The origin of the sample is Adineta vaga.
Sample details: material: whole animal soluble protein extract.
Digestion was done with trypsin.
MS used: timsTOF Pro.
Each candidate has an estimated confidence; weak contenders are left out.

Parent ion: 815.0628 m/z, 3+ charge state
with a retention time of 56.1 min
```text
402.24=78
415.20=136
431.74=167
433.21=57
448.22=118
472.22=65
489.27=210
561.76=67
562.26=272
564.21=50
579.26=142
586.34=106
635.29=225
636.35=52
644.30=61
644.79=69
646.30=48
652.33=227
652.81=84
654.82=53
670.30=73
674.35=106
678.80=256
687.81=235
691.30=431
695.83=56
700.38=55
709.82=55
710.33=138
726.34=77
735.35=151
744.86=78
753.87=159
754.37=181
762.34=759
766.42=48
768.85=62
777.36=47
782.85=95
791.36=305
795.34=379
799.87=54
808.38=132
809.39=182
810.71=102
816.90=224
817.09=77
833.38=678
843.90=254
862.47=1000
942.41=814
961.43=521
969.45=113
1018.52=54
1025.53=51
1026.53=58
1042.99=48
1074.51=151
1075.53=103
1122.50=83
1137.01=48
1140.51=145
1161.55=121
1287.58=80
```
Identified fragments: y4 (402.24), y5 (489.27), y6 (652.33), y8 (862.47), y8++ (431.74), y9 (1025.53), y16++ (843.90), b6 (700.38), b9 (1018.52), b10 (1075.53), b13++ (652.81), b14++ (709.82), b15++ (791.36), b13-NH3 (1287.58), b13-NH3++ (644.30), b15-NH3++ (782.85), b18-NH3++ (969.45), precursor-NH3+++ (809.39), y9 M+1 (1026.53)
Top candidate: K(+57.02)VNMLGGNFGGGDNYPIYSGPTK
Estimated probability: 0.25
Competing matches: KVNMLGGNFGGGD(+57.02)NYPIYSGPTK 0.10
Too few site-determining ions to place the modification firmly.